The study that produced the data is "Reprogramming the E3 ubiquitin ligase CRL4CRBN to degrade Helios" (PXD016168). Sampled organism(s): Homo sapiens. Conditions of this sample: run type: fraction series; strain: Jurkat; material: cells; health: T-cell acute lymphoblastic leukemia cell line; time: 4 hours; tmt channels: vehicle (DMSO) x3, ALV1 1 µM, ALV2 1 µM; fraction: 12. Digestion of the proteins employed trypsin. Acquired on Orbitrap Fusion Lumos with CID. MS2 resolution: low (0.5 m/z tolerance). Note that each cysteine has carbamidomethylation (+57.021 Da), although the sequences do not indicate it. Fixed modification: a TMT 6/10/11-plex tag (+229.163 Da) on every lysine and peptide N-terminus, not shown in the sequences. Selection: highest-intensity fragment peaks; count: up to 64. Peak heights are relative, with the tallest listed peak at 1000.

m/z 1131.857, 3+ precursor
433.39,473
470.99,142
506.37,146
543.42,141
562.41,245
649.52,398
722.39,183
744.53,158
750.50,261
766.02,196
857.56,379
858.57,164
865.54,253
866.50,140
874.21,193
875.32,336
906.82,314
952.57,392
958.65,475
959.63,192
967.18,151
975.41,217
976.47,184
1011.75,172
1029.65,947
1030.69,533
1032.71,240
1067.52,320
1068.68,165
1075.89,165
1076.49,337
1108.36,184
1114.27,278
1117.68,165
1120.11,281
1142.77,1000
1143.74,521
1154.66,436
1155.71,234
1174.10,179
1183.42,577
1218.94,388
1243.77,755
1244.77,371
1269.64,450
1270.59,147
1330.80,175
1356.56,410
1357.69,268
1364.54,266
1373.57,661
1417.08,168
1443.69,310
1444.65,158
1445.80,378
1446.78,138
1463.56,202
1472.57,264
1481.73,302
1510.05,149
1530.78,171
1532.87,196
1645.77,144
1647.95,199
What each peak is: y2+ (433.39), y3+ (562.41), y4+ (649.52), y5+ (750.50), y6+ (865.54), y7+ (952.57), y8+ (1067.52), y9+ (1154.66), y10+ (1269.64), y11+ (1356.56), y12+ (1443.69), y12++ (722.39), y13+ (1530.78), y13++ (766.02), y14+ (1645.77), y15++ (874.21), y18++ (1032.71), y19++ (1075.89), y21++ (1183.42), y22++ (1218.94), b3+ (543.42), b5+ (744.53), b6+ (857.56), b7+ (958.65), b8+ (1029.65), b9+ (1142.77), b10+ (1243.77), b11+ (1330.80), b12+ (1445.80), b13+ (1532.87), b14+ (1647.95), b15++ (875.32), y20-H2O++ (1117.68), y21-H2O++ (1174.10), b17-H2O++ (967.18), b26++ or y26-H2O++ (1417.08), b6+ M+1 (858.57), y6+ M+1 (866.50), b7+ M+1 (959.63), b8+ M+1 (1030.69), y8+ M+1 (1068.68), b9+ M+1 (1143.74), y9+ M+1 (1155.71), b10+ M+1 (1244.77), y10+ M+1 (1270.59), y11+ M+1 (1357.69), y12+ M+1 (1444.65), b12+ M+1 (1446.78)
Top candidate: EALSNLTALTSDSDTDSSSDSDSDTSEGK
Reliability: 99%
Mods: only the fixed ones
Share of listed intensity explained: 79%
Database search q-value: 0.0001
Protein match: Small ribosomal subunit protein mS39 (PTCD3, Q96EY7)